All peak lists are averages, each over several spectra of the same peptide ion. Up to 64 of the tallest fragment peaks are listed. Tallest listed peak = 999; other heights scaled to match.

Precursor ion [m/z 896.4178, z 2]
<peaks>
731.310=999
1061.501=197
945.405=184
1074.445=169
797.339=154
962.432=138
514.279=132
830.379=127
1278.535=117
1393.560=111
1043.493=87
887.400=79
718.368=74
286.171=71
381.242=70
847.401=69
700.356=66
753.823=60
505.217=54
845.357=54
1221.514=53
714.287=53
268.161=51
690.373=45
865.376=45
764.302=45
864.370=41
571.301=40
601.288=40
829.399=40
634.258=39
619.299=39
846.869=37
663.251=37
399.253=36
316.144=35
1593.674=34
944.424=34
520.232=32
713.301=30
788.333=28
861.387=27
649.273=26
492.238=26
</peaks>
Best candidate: VVSIDGFEDVPENDEK - very strong
Modifications: none | Monoisotopic mass: 1790.8210 Da | Matched intensity: 90% | Cleavages seen: 12 of 15
Peak identities:
| m/z | ion |
|---|---|
| 505.217 | y4 |
| 634.258 | y5 |
| 731.310 | y6 |
| 830.379 | y7 |
| 945.405 | y8 |
| 1074.445 | y9 |
| 1221.514 | y10 |
| 1278.535 | y11 |
| 1393.560 | y12 |
| 753.823 | y13^2 |
| 1593.674 | y14 |
| 797.339 | y14^2 |
| 846.869 | y15^2 |
| 286.171 | b3 |
| 399.253 | b4 |
| 514.279 | b5 |
| 571.301 | b6 |
| 718.368 | b7 |
| 847.401 | b8 |
| 962.432 | b9 |
| 1061.501 | b10 |
| 713.301 | y6-H2O |
| 714.287 | y6-NH3 |
| 788.333 | y14-H2O^2 |
| 268.161 | b3-H2O |
| 381.242 | b4-H2O |
| 700.356 | b7-H2O |
| 829.399 | b8-H2O |
| 944.424 | b9-H2O |
| 1043.493 | b10-H2O |
| 690.373 | a7 |
| 887.400 | parent-H2O^2 |
| 316.144 | internal SID |

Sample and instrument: Sample origin: Zea mays. The peptide ions were fragmented by CID.